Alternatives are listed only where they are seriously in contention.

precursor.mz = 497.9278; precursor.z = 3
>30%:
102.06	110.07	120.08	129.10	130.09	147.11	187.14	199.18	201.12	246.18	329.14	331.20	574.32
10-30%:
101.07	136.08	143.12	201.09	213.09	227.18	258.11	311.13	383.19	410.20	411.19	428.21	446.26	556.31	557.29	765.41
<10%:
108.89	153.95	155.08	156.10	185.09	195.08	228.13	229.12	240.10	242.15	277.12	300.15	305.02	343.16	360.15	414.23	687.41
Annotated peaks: 147.11: y1 +K, 246.18: y2 +V, 446.26: y4 +AE, 574.32: y5 +Q, 687.41: y6 +L, 258.11: b2 +QE, 329.14: b3 +A, 428.21: b4 +V, 129.10: y1-H2O, 130.09: y1-NH3, 556.31: y5-H2O, 557.29: y5-NH3, 240.10: b2-H2O, 311.13: b3-H2O, 410.20: b4-H2O, 411.19: b4-NH3, 101.07: a1, 201.09: internal EA, 201.12: internal EV-CO, 229.12: internal EV, 242.15: internal LQ, 277.12: internal FE, 300.15: internal EAV, 414.23: internal TLQA, 102.06: immonium E, 120.08: immonium F
Call: QEAVFETLQAEVK
Certainty: 0.99
Modifications: none; Chemical formula: C66H106N16O23; Mass error: -0.1 ppm; Cleavages seen: 8 of 12; From protein: Chromosome partition protein Smc (smc, P51834); Residues: 342-354; Neutral mass: 1490.762 Da

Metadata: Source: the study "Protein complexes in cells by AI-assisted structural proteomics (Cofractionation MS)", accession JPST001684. Sampled organism(s): Bacillus subtilis subsp. subtilis str. 168. The study maps protein–protein interactions in Bacillus subtilis by combining in-cell crosslinking MS, co-fractionation MS and AlphaFold-Multimer structure prediction. In this co-fractionation dataset, lysates of cells crosslinked in vivo with DSSO and of untreated cells (three replicates each) were separated by size exclusion chromatography and fractions analysed by label-free LC-MS/MS to compare co-elution profiles. The proteins had been digested by trypsin. Acquisition was done on Q Exactive.